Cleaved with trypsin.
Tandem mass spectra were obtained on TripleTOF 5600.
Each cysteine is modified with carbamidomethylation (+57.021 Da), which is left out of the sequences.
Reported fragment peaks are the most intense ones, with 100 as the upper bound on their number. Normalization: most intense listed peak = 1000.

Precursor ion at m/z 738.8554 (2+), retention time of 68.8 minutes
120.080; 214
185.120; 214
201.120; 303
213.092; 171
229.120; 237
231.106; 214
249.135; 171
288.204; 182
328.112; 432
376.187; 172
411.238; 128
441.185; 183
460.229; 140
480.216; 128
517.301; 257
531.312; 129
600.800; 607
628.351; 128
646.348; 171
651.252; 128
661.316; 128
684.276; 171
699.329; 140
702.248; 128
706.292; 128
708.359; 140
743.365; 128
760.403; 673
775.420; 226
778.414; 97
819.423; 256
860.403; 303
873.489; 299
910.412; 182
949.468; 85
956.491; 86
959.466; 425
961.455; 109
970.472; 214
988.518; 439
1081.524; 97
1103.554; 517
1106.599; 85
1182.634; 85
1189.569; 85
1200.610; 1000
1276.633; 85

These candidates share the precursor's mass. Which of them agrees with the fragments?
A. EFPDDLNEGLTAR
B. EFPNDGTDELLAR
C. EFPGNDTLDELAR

A
Number of matched b and y ions: 7 for A, 2 for B and 2 for C.

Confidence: very high
Fragment annotation:
ion	m/z
Imm-F	120.080
y5	517.301
y11++	600.800
y6-H2O	628.351
y6	646.348
y7-NH3	743.365
y7	760.403
y8	873.489
y9	988.518
y10	1103.554
y11	1200.610